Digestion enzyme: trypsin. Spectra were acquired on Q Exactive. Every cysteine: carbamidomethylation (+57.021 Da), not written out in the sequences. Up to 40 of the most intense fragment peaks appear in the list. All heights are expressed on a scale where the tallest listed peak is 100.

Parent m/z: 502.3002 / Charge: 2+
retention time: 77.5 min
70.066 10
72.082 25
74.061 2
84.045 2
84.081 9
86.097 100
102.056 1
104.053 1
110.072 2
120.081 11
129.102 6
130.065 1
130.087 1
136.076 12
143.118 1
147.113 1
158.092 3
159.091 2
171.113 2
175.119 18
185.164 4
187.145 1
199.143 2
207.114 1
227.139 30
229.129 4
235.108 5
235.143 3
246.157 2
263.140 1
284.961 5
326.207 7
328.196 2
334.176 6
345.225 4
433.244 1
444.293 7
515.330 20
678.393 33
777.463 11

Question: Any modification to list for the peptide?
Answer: Yes, it carries acetylation on the N-terminus.

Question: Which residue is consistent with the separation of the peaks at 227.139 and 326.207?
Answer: Here the gap is 99.068, a match for valine (V) with its residue mass of 99.068.

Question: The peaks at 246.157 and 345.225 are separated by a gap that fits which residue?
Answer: The gap equals 99.068 and corresponds to valine (V), which has a residue mass of 99.068.

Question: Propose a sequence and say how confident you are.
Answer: {"[Acetyl]-AIVYAVVAR": "very strong, 99%"}

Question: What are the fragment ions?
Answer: 72.082 = imm V | 86.097 = imm L/I | 136.076 = imm Y | 143.118 = int. AV-CO | 158.092 = y1-NH3 | 171.113 = int. AV | 175.119 = y1 | 199.143 = a2 | 207.114 = int. YA-CO | 227.139 = b2 | 229.129 = y2-NH3 | 235.108 = int. YA | 235.143 = int. VY-CO | 246.157 = y2 | 263.140 = int. VY | 326.207 = b3 | 328.196 = y3-NH3 | 334.176 = int. VYA | 345.225 = y3 | 433.244 = int. VYAV | 444.293 = y4 | 515.330 = y5 | 678.393 = y6 | 777.463 = y7